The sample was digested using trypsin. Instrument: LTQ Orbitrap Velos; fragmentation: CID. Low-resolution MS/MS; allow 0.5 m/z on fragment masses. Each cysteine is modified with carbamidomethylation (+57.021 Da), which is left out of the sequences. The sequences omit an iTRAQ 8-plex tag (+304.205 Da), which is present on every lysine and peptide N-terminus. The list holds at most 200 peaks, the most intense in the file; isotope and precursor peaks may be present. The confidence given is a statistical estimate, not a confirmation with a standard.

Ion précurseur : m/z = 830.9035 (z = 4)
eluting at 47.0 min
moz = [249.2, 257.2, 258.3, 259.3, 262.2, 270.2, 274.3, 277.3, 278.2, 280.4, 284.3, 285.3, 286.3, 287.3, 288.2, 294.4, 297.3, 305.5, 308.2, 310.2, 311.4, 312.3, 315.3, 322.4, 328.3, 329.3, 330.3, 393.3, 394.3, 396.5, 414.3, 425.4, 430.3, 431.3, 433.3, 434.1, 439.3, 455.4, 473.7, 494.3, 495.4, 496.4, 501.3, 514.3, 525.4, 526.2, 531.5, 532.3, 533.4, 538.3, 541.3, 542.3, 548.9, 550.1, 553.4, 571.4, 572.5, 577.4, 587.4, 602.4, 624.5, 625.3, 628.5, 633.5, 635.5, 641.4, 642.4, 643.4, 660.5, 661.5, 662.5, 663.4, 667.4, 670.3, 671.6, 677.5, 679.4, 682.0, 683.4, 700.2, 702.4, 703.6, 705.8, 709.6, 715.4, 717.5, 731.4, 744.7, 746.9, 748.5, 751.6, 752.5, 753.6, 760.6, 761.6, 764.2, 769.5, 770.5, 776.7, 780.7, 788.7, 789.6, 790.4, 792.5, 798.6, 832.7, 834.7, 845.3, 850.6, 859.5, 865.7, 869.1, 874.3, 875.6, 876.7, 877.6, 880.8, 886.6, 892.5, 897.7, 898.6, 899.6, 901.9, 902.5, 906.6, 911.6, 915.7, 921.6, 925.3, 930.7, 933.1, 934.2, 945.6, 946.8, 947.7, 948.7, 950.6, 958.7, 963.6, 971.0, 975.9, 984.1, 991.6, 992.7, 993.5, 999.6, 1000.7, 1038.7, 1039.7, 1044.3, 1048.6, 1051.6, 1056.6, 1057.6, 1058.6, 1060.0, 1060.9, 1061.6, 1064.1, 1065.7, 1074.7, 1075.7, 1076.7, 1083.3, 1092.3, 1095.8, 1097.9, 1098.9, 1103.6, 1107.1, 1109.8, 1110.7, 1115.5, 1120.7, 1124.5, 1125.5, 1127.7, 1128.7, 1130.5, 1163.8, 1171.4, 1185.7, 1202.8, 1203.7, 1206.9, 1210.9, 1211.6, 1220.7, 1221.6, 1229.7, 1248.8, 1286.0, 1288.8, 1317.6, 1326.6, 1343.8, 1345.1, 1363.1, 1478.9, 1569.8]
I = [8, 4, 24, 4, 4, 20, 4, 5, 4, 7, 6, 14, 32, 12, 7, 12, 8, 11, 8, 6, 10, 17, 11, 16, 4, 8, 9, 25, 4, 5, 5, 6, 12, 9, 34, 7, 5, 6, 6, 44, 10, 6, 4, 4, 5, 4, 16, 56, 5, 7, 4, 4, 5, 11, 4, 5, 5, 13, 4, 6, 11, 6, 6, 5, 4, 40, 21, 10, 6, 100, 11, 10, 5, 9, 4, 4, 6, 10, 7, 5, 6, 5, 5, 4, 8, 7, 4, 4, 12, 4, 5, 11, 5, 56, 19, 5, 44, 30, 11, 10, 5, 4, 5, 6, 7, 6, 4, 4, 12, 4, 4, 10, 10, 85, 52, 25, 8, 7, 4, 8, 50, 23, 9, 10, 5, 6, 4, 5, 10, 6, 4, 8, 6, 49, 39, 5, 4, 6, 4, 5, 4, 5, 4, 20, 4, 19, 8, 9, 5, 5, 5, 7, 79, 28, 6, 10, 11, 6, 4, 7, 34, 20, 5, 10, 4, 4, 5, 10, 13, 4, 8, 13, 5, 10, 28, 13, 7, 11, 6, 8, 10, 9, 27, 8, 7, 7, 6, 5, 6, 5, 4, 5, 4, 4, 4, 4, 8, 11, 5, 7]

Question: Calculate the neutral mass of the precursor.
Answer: Neutral mass: 3319.585 Da; formula: (m/z − 1.00728) × 4.

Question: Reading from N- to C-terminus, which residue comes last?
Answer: R (arginine).

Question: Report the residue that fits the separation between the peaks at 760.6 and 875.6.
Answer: A difference of 115.0 is observed; it matches aspartate (D), residue mass 115.0.

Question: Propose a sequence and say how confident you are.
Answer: QVEVDAQQCM(ox)LEILDTAGTEQFTAM(ox)R
Estimated probability: 0.90

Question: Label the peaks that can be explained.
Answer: 661.5 is b3 | 875.6 is b5 | 1056.6 is y9 | 532.3 is b2 | 760.6 is b4 | 876.7 is b5 iso1 | 898.6 is y7 | 946.8 is b6 | 769.5 is y6 | 494.3 is y4 | 641.4 is y5 | 1074.7 is b7 | 433.3 is b1 | 1057.6 is y9 iso1 | 1124.5 is y19²⁺ or b17-H2O²⁺ | 1202.8 is b8 | 393.3 is y3 | 899.6 is y7 iso1 | 642.4 is y5 iso1 | 1075.7 is b7 iso1 | 999.6 is y8 | 761.6 is b4 iso1 | 322.4 is y2 | 776.7 is y14-H2O²⁺ | 662.5 is b3 iso1 | 495.4 is y4 iso1 | 1060.0 is y18²⁺ | 1185.7 is b8-NH3 | 897.7 is y16-H2O²⁺ | 1000.7 is y8 iso1 | 1203.7 is b8 iso1 | 1127.7 is y10 | 434.1 is b1 iso1 | 1569.8 is y14 | 533.4 is b2 iso1 | 633.5 is a3 | 1343.8 is y12 | 394.3 is y3 iso1

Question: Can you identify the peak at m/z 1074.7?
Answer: m/z 1074.7 is labelled b7, which refers to the first 7 residues (QVEVDAQ), charge 1+.

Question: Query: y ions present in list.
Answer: y2, y3, y4, y5, y6, y7, y8, y9, y10, y12, y14 and y18.

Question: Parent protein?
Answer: Ras-related protein Rap-1b (Rap1b, Q62636, Rattus norvegicus), residues 43 to 68; number of other genes with the same peptide: 1.